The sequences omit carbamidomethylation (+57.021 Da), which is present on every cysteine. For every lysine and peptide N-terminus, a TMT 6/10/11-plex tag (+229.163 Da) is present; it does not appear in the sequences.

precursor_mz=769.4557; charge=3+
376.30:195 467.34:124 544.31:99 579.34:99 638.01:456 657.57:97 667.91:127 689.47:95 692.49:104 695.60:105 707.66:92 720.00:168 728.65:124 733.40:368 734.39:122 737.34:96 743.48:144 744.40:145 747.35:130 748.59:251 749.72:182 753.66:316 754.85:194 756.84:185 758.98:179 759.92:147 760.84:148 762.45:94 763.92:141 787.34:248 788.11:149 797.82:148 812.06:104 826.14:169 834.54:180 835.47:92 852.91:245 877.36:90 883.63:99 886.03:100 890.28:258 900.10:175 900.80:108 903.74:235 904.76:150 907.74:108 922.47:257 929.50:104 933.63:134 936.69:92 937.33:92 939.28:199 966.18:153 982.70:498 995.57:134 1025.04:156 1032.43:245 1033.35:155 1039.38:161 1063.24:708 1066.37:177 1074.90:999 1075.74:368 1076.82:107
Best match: LSATMPSDVLEVTKK
Certainty: 99%
Chemical formula: C94[13C]12H183N20[15N]3O30S; Calculated mass: 2305.3536 Da; Precursor error: -3.6 ppm; Explained intensity: 29%; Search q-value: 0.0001; Precursor neutral mass: 2305.345 Da; Order taken from the database: M5-S7, V9-E11, T13-K14
Fragment ions:
  982.70 y14++
  638.01 y7++
  733.40 b5 or y2
  787.34 b13++ or y10++
  852.91 y11++
  1032.43 b8
  903.74 y12++
  939.28 y13++
  376.30 y1
  834.54 y3
  1033.35 b8 isotope
  966.18 b14++
  933.63 y4
  695.60 y8++
  835.47 y3 isotope

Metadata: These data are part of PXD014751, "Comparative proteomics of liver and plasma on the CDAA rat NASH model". The sample was sourced from Rattus norvegicus. Sample conditions: strain: Han Wistar (RjHan:WI); time: 12 weeks on diet; diet: CDAA and CSAA animals mixed in one TMT plex. The digest was prepared with trypsin. Tandem mass spectra were obtained on Orbitrap Fusion Lumos by means of CID fragmentation. Expect fragment mass errors of up to 0.5 m/z.